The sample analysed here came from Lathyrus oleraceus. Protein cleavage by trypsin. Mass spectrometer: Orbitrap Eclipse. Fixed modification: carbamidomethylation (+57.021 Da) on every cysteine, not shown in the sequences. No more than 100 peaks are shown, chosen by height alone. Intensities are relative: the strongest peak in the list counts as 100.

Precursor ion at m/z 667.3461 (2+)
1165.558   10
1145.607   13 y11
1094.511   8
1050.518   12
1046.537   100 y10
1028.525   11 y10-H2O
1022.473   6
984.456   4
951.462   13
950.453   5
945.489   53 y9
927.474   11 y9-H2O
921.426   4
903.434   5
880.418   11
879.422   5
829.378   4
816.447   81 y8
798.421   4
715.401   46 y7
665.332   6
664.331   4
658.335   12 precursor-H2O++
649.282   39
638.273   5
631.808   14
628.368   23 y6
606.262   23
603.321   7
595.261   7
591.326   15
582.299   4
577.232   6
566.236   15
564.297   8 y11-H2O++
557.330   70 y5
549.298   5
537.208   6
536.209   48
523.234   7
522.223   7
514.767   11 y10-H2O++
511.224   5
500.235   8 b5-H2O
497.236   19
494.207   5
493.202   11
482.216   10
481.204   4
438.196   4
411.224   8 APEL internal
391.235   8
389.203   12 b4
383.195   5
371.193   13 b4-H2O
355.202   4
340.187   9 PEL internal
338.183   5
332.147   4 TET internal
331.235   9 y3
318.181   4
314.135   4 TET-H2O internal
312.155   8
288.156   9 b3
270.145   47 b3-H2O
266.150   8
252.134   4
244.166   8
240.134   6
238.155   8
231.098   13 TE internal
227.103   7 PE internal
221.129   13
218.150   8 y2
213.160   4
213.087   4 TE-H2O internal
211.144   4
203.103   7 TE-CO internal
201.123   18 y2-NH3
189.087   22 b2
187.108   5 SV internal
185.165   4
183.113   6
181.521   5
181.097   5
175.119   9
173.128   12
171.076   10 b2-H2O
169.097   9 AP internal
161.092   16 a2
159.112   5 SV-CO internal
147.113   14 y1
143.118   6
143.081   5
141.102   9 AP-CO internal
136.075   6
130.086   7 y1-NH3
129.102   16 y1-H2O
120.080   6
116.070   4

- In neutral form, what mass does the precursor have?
  Applying (m/z − 1.00728) × 2 yields 1332.678 Da.

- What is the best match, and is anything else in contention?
  TSVTETSAPELAK
Probability correct: 99%

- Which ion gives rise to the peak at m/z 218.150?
  At m/z 218.150: y2, corresponding to the last 2 residues (AK), charge 1+.

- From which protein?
  Uncharacterized protein (KIW84_050327, A0A9D5ABX6, Pisum sativum), residues 288 to 300.

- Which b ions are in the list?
  b2, b3 and b4.

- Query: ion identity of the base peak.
  The ion y10 accounts for m/z 1046.537: the last 10 residues (TETSAPELAK), charge 1+.